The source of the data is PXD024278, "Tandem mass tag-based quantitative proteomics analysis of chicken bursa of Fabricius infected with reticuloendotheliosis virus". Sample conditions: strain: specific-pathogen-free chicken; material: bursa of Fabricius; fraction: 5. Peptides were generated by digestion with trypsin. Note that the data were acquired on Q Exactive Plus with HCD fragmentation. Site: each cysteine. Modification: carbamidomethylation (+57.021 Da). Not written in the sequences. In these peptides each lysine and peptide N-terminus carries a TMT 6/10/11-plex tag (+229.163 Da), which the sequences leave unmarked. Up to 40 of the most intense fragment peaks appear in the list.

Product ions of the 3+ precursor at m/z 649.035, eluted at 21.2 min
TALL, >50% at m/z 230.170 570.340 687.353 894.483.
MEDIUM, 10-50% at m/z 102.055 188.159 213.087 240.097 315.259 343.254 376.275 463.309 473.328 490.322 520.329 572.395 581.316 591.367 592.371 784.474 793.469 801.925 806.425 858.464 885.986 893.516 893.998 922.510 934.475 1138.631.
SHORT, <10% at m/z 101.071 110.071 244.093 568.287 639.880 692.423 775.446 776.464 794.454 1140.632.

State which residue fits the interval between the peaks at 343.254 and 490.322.
The match is phenylalanine (F): gap 147.068, residue mass 147.068.

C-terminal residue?
Lysine (K)

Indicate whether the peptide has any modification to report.
No, there is none to report.

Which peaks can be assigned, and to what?
213.087: PD internal
230.170: intact tag
244.093: DAG internal
315.259: a1
343.254: b1
376.275: y1
473.328: y2
490.322: b2
570.340: y9++
572.395: y3
581.316: b9++
687.353: b11++
784.474: y5
801.925: y13++
806.425: b5
934.475: b7

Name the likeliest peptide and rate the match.
LFSNDAGARPDVPK - high

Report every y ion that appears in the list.
y1, y2, y3, y5, y9 and y13.

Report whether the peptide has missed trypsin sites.
Count: 0.